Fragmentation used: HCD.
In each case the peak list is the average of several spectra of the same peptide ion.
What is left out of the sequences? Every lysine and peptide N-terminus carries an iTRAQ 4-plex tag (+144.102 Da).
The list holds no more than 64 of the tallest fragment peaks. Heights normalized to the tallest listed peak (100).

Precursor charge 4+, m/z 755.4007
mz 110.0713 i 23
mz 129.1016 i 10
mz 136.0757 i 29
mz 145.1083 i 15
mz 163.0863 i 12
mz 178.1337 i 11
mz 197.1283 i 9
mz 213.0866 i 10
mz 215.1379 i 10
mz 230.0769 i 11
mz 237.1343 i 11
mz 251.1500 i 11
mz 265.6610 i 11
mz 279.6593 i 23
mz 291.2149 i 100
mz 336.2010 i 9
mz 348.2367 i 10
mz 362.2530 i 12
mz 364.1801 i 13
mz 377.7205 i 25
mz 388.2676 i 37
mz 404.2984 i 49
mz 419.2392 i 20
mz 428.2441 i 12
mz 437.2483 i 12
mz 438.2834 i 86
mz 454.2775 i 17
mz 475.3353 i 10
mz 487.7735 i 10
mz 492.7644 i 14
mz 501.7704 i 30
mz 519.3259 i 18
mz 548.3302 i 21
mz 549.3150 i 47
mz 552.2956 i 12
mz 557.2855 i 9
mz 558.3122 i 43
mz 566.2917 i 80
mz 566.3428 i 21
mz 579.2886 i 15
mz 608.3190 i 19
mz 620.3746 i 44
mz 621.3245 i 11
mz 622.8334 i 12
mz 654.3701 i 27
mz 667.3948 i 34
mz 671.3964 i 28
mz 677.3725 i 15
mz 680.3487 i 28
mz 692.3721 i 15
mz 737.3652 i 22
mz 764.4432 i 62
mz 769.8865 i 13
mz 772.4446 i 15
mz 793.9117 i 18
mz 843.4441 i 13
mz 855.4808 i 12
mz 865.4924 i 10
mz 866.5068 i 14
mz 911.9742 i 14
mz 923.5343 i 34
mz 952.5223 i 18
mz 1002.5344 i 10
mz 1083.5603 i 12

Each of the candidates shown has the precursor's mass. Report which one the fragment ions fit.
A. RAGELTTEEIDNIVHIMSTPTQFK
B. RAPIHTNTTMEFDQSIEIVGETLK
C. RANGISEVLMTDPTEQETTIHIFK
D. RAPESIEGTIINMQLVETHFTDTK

A

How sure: very high
Ion assignments: 291.2149 is y1, 438.2834 is y2, 566.2917 is b9^2, 764.4432 is y5, 549.3150 is y3-NH3, 558.3122 is b4, 667.3948 is y4, 501.7704 is b8^2, 671.3964 is b5, 680.3487 is b11^2, 654.3701 is b5-NH3, 377.7205 is b6-H2O^2, 110.0713 is imm H, 279.6593 is b4^2, 737.3652 is b12^2, 548.3302 is y3-H2O, 566.3428 is y3, 608.3190 is b15^3, 952.5223 is y7, 793.9117 is b13^2, 772.4446 is b6, 145.1083 is tag ion, 911.9742 is b15^2, 492.7644 is b8-H2O^2, 843.4441 is b14^2, 855.4808 is b7-H2O, 1083.5603 is y8, 428.2441 is b7-H2O^2, 437.2483 is b7^2, 622.8334 is b10^2, 237.1343 is int. VH, 251.1500 is int. HI, 230.0769 is int. DN, 1002.5344 is b8, 865.4924 is y6, 215.1379 is b3^2, 557.2855 is b9-H2O^2, 336.2010 is b5^2